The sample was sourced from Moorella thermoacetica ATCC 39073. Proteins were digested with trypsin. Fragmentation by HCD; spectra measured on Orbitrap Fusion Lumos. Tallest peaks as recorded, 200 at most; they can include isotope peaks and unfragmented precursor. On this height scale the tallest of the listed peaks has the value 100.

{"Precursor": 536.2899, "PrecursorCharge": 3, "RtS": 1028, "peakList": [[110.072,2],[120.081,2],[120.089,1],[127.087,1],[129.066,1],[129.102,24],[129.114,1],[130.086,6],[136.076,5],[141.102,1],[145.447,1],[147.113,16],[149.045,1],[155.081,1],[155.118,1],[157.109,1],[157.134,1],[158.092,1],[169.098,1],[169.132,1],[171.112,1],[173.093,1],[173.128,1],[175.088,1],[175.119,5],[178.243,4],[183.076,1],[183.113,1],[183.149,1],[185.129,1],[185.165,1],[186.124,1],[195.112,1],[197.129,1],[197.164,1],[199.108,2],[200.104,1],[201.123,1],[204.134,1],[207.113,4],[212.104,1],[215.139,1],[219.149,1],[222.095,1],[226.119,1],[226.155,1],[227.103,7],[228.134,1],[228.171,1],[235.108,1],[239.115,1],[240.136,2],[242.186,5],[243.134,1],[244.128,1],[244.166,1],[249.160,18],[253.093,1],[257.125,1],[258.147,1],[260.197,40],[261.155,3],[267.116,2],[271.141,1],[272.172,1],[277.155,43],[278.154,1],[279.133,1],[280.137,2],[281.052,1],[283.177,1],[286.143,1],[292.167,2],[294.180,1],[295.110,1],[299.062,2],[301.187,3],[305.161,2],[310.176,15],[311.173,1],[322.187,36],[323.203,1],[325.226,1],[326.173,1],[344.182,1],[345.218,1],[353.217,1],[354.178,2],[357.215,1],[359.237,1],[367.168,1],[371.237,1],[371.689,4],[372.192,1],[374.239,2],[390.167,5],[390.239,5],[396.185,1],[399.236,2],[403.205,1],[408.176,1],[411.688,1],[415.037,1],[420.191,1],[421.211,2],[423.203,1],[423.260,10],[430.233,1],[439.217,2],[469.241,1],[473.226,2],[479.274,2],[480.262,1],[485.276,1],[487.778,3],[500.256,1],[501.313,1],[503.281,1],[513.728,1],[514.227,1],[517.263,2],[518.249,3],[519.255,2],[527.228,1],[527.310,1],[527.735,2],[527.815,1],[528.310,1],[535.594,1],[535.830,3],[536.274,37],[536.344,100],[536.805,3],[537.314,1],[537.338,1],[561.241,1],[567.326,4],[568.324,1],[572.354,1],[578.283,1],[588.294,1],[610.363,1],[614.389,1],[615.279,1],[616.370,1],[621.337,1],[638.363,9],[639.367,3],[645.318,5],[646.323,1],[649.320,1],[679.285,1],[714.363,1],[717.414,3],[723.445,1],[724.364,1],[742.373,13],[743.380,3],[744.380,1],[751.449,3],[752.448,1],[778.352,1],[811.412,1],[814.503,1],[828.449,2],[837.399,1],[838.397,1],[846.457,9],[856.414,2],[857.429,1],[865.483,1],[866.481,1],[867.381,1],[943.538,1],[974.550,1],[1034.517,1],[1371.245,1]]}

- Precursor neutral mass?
  From (m/z − 1.00728) × 3 we get 1605.848 Da.

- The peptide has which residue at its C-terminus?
  Lysine, i.e. K.

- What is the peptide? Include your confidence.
  1. KAQAPAAINPGASEGPK - 99%

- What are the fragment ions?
  147.113 y1 +K, 244.166 y2 +P, 301.187 y3 +G, 430.233 y4 +E, 517.263 y5 +S, 588.294 y6 +A, 645.318 y7 +G, 742.373 y8 +P, 371.689 y8²⁺, 856.414 y9 +N, 399.236 b4, 567.326 b6 +PA, 638.363 b7 +A, 751.449 b8 +I, 865.483 b9 +N, 129.102 y1-H2O, 130.086 y1-NH3, 226.155 y2-H2O, 283.177 y3-H2O, 286.143 y6-NH3²⁺, 724.364 y8-H2O, 183.113 b2-NH3, 311.173 b3-NH3, 240.136 b5-NH3²⁺, 621.337 b7-NH3, 372.192 y8²⁺ M+1, 568.324 b6 M+1, 639.367 b7 M+1, 646.323 y7 M+1, 743.380 y8 M+1, 744.380 y8 M+2, 752.448 b8 M+1, 866.481 b9 M+1

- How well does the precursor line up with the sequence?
  Against the calculated m/z of 536.2898, the error is +0.2 ppm.

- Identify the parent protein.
  Spore germination protein-like protein (Moth_2506, Q2RFK1), residues 21 to 37.

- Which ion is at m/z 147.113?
  The ion y1 gives the peak at m/z 147.113; it corresponds to the last residue (K), charge 1+.

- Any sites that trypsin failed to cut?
  The number of missed sites is 1: after K1.